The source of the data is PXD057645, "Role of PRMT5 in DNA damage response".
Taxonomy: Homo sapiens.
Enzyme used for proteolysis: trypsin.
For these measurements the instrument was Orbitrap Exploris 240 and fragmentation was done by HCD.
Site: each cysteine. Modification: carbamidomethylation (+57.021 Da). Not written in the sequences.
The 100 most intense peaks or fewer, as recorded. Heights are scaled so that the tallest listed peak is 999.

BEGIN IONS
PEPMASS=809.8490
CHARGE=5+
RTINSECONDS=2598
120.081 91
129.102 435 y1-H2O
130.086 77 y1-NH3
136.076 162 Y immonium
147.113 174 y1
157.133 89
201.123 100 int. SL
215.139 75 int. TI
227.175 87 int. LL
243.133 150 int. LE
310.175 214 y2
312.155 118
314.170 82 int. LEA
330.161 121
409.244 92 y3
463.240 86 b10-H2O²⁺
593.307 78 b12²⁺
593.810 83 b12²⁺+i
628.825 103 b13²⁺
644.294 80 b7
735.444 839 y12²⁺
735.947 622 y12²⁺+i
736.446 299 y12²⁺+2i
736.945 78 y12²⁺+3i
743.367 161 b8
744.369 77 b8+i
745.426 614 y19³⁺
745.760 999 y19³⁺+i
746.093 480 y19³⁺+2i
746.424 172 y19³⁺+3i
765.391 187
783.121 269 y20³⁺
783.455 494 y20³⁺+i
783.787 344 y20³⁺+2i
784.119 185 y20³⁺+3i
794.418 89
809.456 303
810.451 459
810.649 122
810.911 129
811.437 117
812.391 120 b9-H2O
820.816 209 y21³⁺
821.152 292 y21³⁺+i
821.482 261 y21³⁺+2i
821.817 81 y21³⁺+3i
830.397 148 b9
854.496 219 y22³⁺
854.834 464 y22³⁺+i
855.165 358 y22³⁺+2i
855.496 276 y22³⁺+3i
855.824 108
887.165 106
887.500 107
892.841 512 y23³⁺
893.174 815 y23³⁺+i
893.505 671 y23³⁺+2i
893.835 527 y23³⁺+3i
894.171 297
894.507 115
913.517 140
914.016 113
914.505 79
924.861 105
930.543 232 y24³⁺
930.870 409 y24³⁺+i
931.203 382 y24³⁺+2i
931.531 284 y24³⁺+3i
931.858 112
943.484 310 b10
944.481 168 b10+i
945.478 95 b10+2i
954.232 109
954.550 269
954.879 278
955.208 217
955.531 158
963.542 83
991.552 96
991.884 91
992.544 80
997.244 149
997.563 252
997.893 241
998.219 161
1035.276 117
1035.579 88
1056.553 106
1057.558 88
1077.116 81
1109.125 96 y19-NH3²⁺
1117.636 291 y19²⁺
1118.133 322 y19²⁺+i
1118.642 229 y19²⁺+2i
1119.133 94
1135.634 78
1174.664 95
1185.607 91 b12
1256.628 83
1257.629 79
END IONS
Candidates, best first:
  KEGNASGVSLLEALDTILPPTRPTDKPLRLPLQDVYK	very strong, 99%
Mods: none; Molecular formula: C181H302N48O56; Monoisotopic mass: 4044.2259 Da; Precursor mass error: -4.3 ppm; Matched intensity: 72%; Cleavages seen: 15 of 36; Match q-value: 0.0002; Source protein: Elongation factor 1-alpha 2 (EEF1A2, Q05639); Residues: 219-255; Taxon: Homo sapiens; Neutral mass: 4044.209 Da